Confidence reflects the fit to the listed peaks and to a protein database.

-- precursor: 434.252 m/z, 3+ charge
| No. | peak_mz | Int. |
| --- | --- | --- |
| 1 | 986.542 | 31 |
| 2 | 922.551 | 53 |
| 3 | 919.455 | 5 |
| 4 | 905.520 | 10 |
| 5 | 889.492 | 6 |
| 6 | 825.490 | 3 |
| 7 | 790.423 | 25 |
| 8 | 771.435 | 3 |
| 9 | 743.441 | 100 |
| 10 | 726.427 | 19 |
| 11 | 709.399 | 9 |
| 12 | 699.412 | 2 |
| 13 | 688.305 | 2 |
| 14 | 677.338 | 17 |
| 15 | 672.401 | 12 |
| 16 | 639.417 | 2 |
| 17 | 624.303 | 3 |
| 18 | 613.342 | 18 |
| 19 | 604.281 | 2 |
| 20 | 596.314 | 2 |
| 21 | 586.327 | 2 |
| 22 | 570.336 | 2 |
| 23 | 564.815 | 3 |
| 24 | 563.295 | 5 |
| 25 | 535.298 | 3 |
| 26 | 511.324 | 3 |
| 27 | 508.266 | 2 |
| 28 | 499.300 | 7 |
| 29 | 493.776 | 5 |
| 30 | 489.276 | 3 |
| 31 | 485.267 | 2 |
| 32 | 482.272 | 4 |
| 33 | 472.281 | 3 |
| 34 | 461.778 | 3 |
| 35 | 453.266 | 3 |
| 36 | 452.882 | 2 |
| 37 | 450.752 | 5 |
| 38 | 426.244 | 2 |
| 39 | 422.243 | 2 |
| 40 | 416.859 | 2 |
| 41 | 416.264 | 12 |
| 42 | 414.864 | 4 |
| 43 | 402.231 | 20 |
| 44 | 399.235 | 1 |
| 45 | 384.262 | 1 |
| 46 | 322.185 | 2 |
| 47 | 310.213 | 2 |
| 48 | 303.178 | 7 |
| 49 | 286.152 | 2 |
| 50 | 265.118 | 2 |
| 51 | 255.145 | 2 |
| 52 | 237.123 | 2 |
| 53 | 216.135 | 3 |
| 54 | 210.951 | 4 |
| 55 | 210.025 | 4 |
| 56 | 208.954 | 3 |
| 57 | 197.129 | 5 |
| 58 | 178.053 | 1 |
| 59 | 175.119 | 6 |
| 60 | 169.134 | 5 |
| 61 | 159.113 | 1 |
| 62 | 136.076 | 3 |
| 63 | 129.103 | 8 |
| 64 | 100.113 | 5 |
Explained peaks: y1 +R (175.119), y2 +Q (303.178), y3 +L (416.264), y4 +M(ox) (563.295), y5 +N (677.338), y6 +L (790.423), y7 +V (889.492), y8 +P (986.542), y8++ (493.776), b5 (511.324), y2-NH3 (286.152), y3-NH3 (399.235), y4-CH4SO (499.300), y5-CH4SO (613.342), y6-CH4SO (726.427), y7-CH4SO (825.490), y8-CH4SO (922.551), y8-CH4SO++ (461.778), y8-NH3++ (485.267), a2 (159.113), int PVL (310.213)
Proposed peptide: VSKPVLNM(ox)LQR
Match probability: 99%
Elemental formula: C56H101N17O16S
Theoretical neutral mass: 1299.7333 Da
Backbone bonds with an ion: 8 of 10
Species: Chlamydomonas reinhardtii

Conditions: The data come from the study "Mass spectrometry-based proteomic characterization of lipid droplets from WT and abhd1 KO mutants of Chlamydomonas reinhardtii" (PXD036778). Species of origin: Chlamydomonas reinhardtii. Digested with trypsin. The mass spectrometer used for acquisition was Q Exactive HF.